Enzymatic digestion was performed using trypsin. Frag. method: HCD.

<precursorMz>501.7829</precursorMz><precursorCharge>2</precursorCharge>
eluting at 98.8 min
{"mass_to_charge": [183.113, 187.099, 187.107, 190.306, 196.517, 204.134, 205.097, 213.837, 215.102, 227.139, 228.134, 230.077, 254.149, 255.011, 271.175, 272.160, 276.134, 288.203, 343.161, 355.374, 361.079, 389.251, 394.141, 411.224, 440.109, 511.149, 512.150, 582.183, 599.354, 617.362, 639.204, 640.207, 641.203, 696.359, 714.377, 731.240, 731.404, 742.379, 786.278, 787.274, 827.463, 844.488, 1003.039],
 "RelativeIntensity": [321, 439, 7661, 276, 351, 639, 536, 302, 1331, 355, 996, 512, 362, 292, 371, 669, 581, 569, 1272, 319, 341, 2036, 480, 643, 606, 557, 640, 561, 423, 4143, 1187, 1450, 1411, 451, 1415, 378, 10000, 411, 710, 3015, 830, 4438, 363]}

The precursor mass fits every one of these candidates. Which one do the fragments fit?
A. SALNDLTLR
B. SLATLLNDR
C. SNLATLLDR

Which one? A, SALNDLTLR. The b and y ions that match come to 6 for A, 2 for B and 1 for C.

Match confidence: very strong, 99%
Assignments: {"228.134": "LN internal", "230.077": "ND internal", "254.149": "b3-H2O", "271.175": "y2-NH3", "272.160": "b3", "288.203": "y2", "343.161": "LND internal", "389.251": "y3", "599.354": "y5-H2O", "617.362": "y5", "714.377": "y6-NH3", "731.404": "y6", "827.463": "y7-NH3", "844.488": "y7"}